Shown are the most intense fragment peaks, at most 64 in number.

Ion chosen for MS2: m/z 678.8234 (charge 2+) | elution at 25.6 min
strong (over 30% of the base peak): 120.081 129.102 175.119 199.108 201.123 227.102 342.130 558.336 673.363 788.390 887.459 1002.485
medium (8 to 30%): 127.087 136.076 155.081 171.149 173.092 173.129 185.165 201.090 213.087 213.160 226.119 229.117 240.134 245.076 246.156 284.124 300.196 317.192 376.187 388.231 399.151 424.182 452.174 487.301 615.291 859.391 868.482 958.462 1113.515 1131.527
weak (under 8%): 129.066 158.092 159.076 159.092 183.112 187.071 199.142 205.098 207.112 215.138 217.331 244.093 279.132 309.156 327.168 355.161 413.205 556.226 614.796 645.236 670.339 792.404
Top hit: AGPEDVDDAVAAAR
Estimated probability: 99%
Next best: none
Mods: none
Formula: C55H89N17O23
Theoretical neutral mass: 1355.6317 Da
Error: +0.4 ppm
Share of listed intensity explained: 63%
Measured neutral mass: 1355.632 Da
Termini: one end was not made by the enzyme
Peak labels:
- y8, 788.390
- y10, 1002.485
- y6, 558.336
- int(PED), 342.130
- y7, 673.363
- y9, 887.459
- int(PE), 227.102
- y1, 175.119
- int(PE-CO), 199.108
- y4, 388.231
- y11, 1131.527
- int(GP), 155.081
- int(GPE), 284.124
- y5, 487.301
- b3, 226.119
- int(GPED), 399.151
- int(GP-CO), 127.087
- y11-H2O, 1113.515
- b5-H2O, 452.174
- y3, 317.192
- y2, 246.156
- int(ED), 245.076
- b4, 355.161
- int(DA), 187.071
- a4, 327.168
- b2, 129.066
- y12++, 614.796
- int(DA-CO), 159.076
- y1-NH3, 158.092
- int(PEDVD), 556.226

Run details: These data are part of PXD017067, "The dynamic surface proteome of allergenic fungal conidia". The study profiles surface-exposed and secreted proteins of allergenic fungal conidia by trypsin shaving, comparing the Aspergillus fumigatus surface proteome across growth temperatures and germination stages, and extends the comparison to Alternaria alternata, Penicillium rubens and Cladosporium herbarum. Recorded for this sample: organism: Alternaria alternata; material: resting conidia. The digestion used trypsin. Acquired on Q Exactive.